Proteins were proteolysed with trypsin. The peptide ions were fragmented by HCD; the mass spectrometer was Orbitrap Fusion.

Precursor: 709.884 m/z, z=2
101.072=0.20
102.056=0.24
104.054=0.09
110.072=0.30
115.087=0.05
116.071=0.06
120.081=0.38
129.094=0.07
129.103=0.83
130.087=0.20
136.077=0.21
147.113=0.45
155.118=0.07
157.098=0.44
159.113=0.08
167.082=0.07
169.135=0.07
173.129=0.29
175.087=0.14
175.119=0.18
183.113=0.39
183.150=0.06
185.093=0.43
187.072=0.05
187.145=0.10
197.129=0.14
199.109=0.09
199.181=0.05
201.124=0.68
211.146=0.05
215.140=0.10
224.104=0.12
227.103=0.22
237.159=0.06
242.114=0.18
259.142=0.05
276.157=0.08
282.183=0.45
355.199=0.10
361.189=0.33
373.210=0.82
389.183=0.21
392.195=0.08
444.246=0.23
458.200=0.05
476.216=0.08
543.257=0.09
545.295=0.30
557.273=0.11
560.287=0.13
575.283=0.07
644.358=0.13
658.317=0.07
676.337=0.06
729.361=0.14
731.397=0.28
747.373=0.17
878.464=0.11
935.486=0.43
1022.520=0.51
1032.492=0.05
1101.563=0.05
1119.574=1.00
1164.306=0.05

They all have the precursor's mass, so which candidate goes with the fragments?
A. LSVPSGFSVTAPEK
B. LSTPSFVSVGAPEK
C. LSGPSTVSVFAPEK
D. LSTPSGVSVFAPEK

Choose A, LSVPSGFSVTAPEK.

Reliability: high, 99%
Assignments: 1119.574 [y11+] | 129.103 [y1-H2O+] | 373.210 [y3+] | 201.124 [b2+] | 1022.520 [y10+] | 282.183 [b3-H2O+] | 147.113 [y1+] | 157.098 [PS-CO internal] | 935.486 [y9+] | 185.093 [PS internal] | 183.113 [b2-H2O+] | 120.081 [immonium F] | 545.295 [y5+] | 173.129 [a2+] | 731.397 [y7+] | 102.056 [immonium E] | 444.246 [y4+] | 227.103 [PE internal] | 389.183 [PSGF internal] | 130.087 [y1-NH3+] | 242.114 [PSG internal] | 197.129 [VP internal] | 560.287 [y11++] | 644.358 [y6+] | 224.104 [PSG-H2O internal] | 878.464 [y8+] | 355.199 [y3-H2O+] | 199.109 [PE-CO internal] | 476.216 [PSGFS internal] | 276.157 [y2+] | 167.082 [PS-H2O internal] | 575.283 [PSGFSV internal] | 169.135 [VP-CO internal] | 1101.563 [y11-H2O+]